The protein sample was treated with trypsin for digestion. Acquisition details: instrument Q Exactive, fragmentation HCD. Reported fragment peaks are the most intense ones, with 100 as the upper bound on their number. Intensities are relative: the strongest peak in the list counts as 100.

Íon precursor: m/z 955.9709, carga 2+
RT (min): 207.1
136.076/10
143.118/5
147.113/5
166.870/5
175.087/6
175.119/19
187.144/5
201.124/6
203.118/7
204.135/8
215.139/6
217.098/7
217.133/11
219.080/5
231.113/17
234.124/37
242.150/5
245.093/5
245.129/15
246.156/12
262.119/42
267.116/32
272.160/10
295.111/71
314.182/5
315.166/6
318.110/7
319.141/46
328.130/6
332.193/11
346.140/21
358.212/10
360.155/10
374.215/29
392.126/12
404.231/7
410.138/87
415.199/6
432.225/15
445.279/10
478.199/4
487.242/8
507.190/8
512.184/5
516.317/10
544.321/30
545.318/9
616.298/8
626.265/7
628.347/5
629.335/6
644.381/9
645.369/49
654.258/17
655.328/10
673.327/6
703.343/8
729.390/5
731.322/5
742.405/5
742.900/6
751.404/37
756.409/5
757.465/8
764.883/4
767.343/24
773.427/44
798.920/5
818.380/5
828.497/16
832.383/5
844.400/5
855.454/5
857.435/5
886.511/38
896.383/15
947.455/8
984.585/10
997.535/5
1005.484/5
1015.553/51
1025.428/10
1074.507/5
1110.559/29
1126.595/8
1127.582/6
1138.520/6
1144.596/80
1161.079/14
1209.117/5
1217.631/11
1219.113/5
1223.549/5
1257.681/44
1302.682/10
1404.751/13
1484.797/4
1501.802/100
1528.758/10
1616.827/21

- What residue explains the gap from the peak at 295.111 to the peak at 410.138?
  Subtraction gives 115.027, which matches the residue mass of aspartate (D) (115.027).

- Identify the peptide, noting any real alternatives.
  M[Oxidation]FDPFLEELQTGIQAR, 0.99

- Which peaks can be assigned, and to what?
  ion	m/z
y1	175.12
internal PF-CO	217.13
b2-CH4SO	231.11
internal LQ	242.15
internal PF	245.13
y2	246.16
a2	267.12
internal TGI	272.16
b2	295.11
b3-CH4SO	346.14
internal PFL	358.21
internal FDP	360.16
y3	374.22
b3-H2O	392.13
b3	410.14
b4	507.19
y5	544.32
internal PFLEE	616.30
a5	626.27
y6-NH3	628.35
y6	645.37
b5	654.26
b6-CH4SO	703.34
y13-H2O++	742.41
y13++	751.40
b6	767.34
y7	773.43
b7-CH4SO	832.38
y8	886.51
b7	896.38
precursor-NH3++	947.46
y9-H2O	997.54
y9	1015.55
b8	1025.43
b9-CH4SO	1074.51
y10-H2O	1126.60
b9	1138.52
y10	1144.60
y11	1257.68
y12	1404.75
y13	1501.80
y14	1616.83

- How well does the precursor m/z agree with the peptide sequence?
  By calculation the m/z is 955.9695, which means an error of +1.5 ppm.